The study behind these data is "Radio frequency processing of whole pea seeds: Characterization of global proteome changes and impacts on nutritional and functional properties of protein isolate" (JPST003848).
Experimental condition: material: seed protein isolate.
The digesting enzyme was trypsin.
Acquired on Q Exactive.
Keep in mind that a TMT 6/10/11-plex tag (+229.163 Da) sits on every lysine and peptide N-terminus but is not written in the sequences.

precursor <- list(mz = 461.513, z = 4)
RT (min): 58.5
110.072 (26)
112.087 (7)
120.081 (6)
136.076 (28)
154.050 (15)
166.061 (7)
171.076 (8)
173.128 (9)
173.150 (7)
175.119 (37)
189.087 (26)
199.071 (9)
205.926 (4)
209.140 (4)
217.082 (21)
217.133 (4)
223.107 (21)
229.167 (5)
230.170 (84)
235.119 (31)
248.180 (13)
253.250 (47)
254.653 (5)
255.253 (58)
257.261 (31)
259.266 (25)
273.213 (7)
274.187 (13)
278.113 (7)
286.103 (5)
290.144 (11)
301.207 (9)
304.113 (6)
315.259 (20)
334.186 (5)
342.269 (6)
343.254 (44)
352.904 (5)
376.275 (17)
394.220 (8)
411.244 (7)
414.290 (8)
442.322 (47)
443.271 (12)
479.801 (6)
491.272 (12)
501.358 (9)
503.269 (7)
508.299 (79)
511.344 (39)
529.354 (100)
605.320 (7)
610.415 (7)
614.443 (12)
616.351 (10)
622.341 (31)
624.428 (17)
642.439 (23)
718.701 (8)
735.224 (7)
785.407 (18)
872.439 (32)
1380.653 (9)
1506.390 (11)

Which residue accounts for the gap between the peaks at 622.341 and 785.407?
For a gap of 163.066, the match is tyrosine (Y), with residue mass 163.063.

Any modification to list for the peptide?
The answer is no.

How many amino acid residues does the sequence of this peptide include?
The peptide has 14 residues.

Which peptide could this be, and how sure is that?
IVSLLSESYNPHVR
How sure: confident
Alternative assignments: none

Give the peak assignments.
immonium H at 110.072; immonium R-NH3 at 112.087; immonium Y at 136.076; y_1 at 175.119; int. SE-CO at 189.087; int. SE-H2O at 199.071; int. SE at 217.082; cleaved tag at 230.170; int. PH at 235.119; y_4²⁺ at 254.653; y_2 at 274.187; int. YN at 278.113; int. SES-H2O at 286.103; int. SES at 304.113; a_1 at 315.259; int. PHV at 334.186; b_1 at 343.254; y_3-NH3 at 394.220; y_3 at 411.244; b_2 at 442.322; y_4-NH3 at 491.272; a_3 at 501.358; y_4 at 508.299; b_3-H2O at 511.344; b_3 at 529.354; y_5-NH3 at 605.320; a_4 at 614.443; y_5 at 622.341; b_4-H2O at 624.428; b_4 at 642.439; y_6 at 785.407; y_7 at 872.439

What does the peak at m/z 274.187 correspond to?
m/z 274.187, ion y_2, the last 2 residues (VR), charge 1+.

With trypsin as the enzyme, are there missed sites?
Zero missed sites.

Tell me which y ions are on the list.
y1, y2, y3, y4, y5, y6 and y7.

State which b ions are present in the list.
b1, b2, b3 and b4.